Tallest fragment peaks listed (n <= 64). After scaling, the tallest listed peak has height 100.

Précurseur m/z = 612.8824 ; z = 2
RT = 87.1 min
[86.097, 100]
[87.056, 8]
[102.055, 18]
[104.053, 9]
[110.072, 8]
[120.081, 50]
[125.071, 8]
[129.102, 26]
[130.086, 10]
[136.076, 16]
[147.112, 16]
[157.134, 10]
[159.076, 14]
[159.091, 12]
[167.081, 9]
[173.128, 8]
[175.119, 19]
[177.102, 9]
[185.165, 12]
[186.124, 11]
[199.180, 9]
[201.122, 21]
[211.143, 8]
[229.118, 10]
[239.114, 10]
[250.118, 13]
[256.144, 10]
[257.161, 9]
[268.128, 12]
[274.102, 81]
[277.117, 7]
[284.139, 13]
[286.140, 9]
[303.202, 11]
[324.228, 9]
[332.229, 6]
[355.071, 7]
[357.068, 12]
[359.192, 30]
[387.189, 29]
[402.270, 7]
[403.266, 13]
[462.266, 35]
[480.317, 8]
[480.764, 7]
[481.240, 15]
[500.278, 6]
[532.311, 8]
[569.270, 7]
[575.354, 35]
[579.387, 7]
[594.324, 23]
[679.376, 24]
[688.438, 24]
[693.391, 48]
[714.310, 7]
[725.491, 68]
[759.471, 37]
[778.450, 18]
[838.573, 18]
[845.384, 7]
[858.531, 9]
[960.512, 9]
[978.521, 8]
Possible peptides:
#1 TGDIIPLLVGVK (prob. 99%)
Chemical formula: C57H101N13O16 | Calculated mass: 1223.7489 Da | Share of listed intensity explained: 39% | Bond coverage: 7 of 11 | Neutral mass: 1223.750 Da | Order taken from the database: T1-G2, P6-L8, G10-V11
Explained peaks:
[86.097, 100] imm L/I
[87.056, 8] ?
[102.055, 18] ?
[104.053, 9] ?
[110.072, 8] ?
[120.081, 50] ?
[125.071, 8] ?
[129.102, 26] y1-H2O
[130.086, 10] y1-NH3
[136.076, 16] ?
[147.112, 16] y1
[157.134, 10] ?
[159.076, 14] b2
[159.091, 12] ?
[167.081, 9] ?
[173.128, 8] ?
[175.119, 19] ?
[177.102, 9] ?
[185.165, 12] ?
[186.124, 11] ?
[199.180, 9] ?
[201.122, 21] ?
[211.143, 8] ?
[229.118, 10] ?
[239.114, 10] ?
[250.118, 13] ?
[256.144, 10] ?
[257.161, 9] ?
[268.128, 12] ?
[274.102, 81] b3
[277.117, 7] ?
[284.139, 13] ?
[286.140, 9] GDI internal
[303.202, 11] y3
[324.228, 9] IIP internal
[332.229, 6] ?
[355.071, 7] ?
[357.068, 12] ?
[359.192, 30] a4
[387.189, 29] b4
[402.270, 7] y4
[403.266, 13] ?
[462.266, 35] ?
[480.317, 8] PLLVG internal
[480.764, 7] ?
[481.240, 15] ?
[500.278, 6] ?
[532.311, 8] ?
[569.270, 7] ?
[575.354, 35] ?
[579.387, 7] PLLVGV internal
[594.324, 23] ?
[679.376, 24] ?
[688.438, 24] ?
[693.391, 48] ?
[714.310, 7] ?
[725.491, 68] y7
[759.471, 37] ?
[778.450, 18] ?
[838.573, 18] y8
[845.384, 7] ?
[858.531, 9] ?
[960.512, 9] ?
[978.521, 8] ?

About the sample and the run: Proteolytic enzyme: trypsin. Instrument and fragmentation method: Q Exactive HF-X, HCD.